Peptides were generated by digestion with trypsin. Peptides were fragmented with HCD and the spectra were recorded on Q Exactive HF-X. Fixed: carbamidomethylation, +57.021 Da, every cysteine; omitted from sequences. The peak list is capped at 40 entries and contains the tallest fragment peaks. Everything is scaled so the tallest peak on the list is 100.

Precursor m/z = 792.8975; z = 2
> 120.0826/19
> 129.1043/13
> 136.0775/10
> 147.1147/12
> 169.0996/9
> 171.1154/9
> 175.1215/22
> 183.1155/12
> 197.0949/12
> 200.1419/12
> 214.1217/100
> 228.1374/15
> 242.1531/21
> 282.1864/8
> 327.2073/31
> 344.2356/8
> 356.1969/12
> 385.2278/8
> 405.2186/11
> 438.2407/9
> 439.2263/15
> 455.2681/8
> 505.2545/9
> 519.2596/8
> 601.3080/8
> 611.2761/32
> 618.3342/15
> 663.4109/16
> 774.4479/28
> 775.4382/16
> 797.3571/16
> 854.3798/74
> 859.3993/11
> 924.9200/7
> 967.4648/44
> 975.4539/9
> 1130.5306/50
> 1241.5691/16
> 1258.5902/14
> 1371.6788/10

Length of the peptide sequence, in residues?
13 residues.

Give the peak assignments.
y1+ +K (147.1147) | y3+ +YE (439.2263) | y5+ +GD (611.2761) | y6+ +W (797.3571) | y7+ +G (854.3798) | y8+ +I (967.4648) | y9+ +Y (1130.5306) | y10+ +Q (1258.5902) | y11+ +L (1371.6788) | b2+ +VN (214.1217) | b3+ +L (327.2073) | b4+ +Q (455.2681) | b5+ +Y (618.3342) | y1-H2O+ (129.1043) | y10-NH3+ (1241.5691) | b2-NH3+ (197.0949) | b4-NH3+ (438.2407) | b5-NH3+ (601.3080) | int IG (171.1154) | int NL-CO (200.1419) | int NL (228.1374) | int LQ (242.1531) | int NLQ (356.1969) | int LQY (405.2186) | int NLQY (519.2596) | immonium Y (136.0775)

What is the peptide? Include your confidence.
VNLQYIGWGDYEK (prob. 99%)

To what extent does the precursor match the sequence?
With a calculated m/z of 792.8883, the error comes to +11.6 ppm.

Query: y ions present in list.
y1, y3, y5, y6, y7, y8, y9, y10 and y11.